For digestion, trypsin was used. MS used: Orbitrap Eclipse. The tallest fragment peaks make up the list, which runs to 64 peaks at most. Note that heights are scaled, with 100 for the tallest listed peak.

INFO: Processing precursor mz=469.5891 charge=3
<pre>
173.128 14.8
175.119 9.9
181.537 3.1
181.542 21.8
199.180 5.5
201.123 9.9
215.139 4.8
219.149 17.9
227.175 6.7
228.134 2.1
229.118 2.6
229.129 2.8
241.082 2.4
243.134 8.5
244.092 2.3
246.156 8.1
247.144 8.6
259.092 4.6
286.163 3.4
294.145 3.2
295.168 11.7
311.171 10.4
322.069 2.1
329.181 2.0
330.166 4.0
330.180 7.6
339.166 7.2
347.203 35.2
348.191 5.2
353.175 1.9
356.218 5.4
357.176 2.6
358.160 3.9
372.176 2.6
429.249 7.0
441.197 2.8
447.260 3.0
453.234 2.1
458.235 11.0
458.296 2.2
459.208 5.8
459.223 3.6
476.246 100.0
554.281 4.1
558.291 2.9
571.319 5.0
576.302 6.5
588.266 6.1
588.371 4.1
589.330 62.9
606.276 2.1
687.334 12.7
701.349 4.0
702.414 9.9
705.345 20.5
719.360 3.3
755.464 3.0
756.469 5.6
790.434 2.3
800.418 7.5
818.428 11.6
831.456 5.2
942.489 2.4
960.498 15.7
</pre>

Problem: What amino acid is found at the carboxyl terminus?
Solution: R, arginine.

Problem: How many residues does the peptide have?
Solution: Number of residues: 12.

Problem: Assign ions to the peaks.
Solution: 175.119 is y1 | 246.156 is y2 | 347.203 is y3 | 476.246 is y4 | 589.330 is y5 | 295.168 is y5^2+ | 702.414 is y6 | 831.456 is y7 | 960.498 is y8 | 247.144 is b2 | 348.191 is b3 | 447.260 is b4 | 576.302 is b5 | 705.345 is b6 | 818.428 is b7 | 458.235 is y4-H2O | 459.223 is y4-NH3 | 571.319 is y5-H2O | 286.163 is y5-H2O^2+ | 942.489 is y8-H2O | 330.180 is b3-H2O | 429.249 is b4-H2O | 558.291 is b5-H2O | 687.334 is b6-H2O | 800.418 is b7-H2O | 219.149 is a2 | 790.434 is a7 | 173.128 is internal VT-CO | 199.180 is internal LL-CO | 201.123 is internal VT | 215.139 is internal EL-CO | 227.175 is internal LL | 229.118 is internal VE | 241.082 is internal EE-H2O | 243.134 is internal EL | 259.092 is internal EE | 330.166 is internal TVE | 356.218 is internal ELL | 358.160 is internal VEE | 372.176 is internal EEL | 459.208 is internal TVEE

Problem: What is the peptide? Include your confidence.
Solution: FVTVEELLETAR (99%)

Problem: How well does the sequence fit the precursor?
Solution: Error +0.1 ppm vs. calculated m/z 469.5890.

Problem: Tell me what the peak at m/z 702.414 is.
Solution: The ion y6 gives the peak at m/z 702.414; it corresponds to the last 6 residues (LLETAR), charge 1+.